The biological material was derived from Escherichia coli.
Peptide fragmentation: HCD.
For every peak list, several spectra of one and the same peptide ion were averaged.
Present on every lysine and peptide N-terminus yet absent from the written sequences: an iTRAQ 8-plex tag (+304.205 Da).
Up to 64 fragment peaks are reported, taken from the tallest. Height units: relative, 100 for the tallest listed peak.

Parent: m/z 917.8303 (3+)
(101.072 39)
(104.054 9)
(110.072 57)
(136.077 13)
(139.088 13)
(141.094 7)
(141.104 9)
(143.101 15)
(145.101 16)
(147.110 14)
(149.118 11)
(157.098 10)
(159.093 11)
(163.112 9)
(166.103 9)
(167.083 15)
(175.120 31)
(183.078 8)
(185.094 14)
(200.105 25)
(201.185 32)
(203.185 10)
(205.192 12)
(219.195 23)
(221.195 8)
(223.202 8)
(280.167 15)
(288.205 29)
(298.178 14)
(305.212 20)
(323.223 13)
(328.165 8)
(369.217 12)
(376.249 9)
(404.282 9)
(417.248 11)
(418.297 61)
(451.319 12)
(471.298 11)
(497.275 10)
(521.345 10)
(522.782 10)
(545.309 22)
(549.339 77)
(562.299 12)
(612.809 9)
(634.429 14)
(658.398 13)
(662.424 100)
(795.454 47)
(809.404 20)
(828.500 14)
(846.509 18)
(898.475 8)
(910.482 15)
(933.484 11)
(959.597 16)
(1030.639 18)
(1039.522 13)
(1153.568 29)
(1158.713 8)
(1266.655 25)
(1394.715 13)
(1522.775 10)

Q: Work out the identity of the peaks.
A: 101.072 = imm Q, 104.054 = imm M, 110.072 = imm H, 157.098 = PS-CO internal, 167.083 = PS-H2O internal, 175.120 = y1, 185.094 = PS internal, 200.105 = AQ internal, 280.167 = IPS-H2O internal, 288.205 = y2, 298.178 = IPS internal, 305.212 = intact tag, 328.165 = QAQ internal, 369.217 = PSLA internal, 417.248 = y3, 418.297 = b1, 497.275 = PSLAQ internal, 521.345 = a2, 545.309 = y4, 549.339 = b2, 634.429 = a3, 658.398 = y5, 662.424 = b3, 795.454 = y6, 828.500 = b5-H2O, 846.509 = b5, 910.482 = y7, 959.597 = b6, 1030.639 = b7, 1039.522 = y8, 1153.568 = y9, 1266.655 = y10, 1394.715 = y11, 1522.775 = y12

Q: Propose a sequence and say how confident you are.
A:
1. LMIPSLAQAQQLNEDHIQELR (99%)